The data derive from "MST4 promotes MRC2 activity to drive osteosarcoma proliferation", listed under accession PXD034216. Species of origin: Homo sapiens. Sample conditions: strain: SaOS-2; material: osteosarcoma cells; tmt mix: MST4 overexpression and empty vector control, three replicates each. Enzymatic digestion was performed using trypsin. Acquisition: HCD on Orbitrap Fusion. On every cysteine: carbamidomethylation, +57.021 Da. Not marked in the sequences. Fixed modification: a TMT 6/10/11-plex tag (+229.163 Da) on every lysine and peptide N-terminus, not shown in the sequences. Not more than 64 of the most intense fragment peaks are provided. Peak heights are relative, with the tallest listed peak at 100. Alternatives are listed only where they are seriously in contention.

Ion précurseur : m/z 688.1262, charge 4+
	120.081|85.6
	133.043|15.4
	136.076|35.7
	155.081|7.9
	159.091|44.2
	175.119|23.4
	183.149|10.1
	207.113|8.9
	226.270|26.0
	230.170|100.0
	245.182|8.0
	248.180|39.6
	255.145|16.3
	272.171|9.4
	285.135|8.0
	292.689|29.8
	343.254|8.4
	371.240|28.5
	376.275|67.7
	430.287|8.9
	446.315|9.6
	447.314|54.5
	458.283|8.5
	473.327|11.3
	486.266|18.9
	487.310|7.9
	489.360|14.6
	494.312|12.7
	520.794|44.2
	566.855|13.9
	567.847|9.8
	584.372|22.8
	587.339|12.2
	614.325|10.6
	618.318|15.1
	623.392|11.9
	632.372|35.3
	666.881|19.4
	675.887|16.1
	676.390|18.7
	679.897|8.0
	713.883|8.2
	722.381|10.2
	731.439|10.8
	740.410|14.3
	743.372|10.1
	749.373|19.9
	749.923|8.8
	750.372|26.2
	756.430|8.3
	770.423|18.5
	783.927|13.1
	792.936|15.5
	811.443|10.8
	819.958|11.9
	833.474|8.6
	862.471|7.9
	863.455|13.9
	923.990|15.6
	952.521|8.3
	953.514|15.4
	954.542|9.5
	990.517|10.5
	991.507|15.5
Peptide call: KVATEFESFSFDATFHAK
ID confidence: very strong, 99%
Modifications: only the fixed ones
Molecular formula: C120[13C]12H196N25[15N]3O35
Precursor mass error: +0.9 ppm
Source protein: Caspase-3 (CASP3, P42574)
Residues: 242-259
Order not fixed by the main ion series: K1-E5, F9-S10, F11-D12, A13-T14
Ions assigned: 120.081 imm. F | 230.170 intact tag | 292.689 y3²⁺ | 376.275 y1 | 430.287 y2-NH3 | 447.314 y2 | 494.312 b5²⁺ | 567.847 b6²⁺ | 584.372 y3 | 618.318 y9-NH3²⁺ | 632.372 b7²⁺ | 666.881 b8-H2O²⁺ | 675.887 b8²⁺ | 676.390 b8²⁺ M+1 | 731.439 y4 | 740.410 b9-H2O²⁺ | 783.927 b10-H2O²⁺ | 792.936 b10²⁺ | 923.990 b12²⁺